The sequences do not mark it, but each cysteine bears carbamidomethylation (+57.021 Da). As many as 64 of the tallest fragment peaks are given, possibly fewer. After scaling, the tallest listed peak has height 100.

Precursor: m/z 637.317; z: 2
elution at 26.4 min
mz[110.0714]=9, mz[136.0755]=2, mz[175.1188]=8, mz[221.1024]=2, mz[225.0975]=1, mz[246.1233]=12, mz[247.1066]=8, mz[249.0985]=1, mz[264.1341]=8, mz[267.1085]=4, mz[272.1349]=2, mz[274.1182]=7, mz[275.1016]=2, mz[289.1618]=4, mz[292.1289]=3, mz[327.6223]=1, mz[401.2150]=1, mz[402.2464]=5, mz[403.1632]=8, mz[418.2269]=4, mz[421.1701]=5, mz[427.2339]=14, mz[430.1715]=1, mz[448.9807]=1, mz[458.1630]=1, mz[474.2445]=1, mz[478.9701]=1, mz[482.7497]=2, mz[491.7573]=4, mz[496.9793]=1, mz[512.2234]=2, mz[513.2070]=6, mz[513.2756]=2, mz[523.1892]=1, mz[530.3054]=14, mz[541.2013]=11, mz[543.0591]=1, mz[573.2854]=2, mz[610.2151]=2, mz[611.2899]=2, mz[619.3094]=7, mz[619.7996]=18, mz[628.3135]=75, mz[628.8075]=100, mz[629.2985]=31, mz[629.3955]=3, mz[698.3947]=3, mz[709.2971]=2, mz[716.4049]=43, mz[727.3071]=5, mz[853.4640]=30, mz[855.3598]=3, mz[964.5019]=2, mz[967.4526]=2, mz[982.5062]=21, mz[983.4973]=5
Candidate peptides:
  QYEHSVQINR (99%)
Cleavages seen: 8 of 9 | From protein: SEC14-like protein 3 (SEC14L3, Q9UDX4) | Location: 277-286 | Taxon: Homo sapiens | Order not fixed by the main ion series: S5-V6
Fragment annotation: imm(H) 110.0714; imm(Y) 136.0755; y1+ 175.1188; internal HS 225.0975; internal EH-H2O 249.0985; a2+ 264.1341; internal EH 267.1085; y2-NH3+ 272.1349; b2-H2O+ 274.1182; b2-NH3+ 275.1016; y2+ 289.1618; b2+ 292.1289; y3+ 402.2464; b3-H2O+ 403.1632; y7-H2O++ 418.2269; b3+ 421.1701; y7++ 427.2339; internal YEH 430.1715; y8-H2O++ 482.7497; y8++ 491.7573; y4-NH3+ 513.2756; y4+ 530.3054; b4-NH3+ 541.2013; y9++ 573.2854; prec-H2O++ 628.3135; prec-NH3++ 628.8075; y6-H2O+ 698.3947; y6+ 716.4049; b6-NH3+ 727.3071; y7+ 853.4640; b7-NH3+ 855.3598; y8-H2O+ 964.5019; y8+ 982.5062

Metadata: The biological source of the sample is Homo sapiens. Fragmentation | HCD.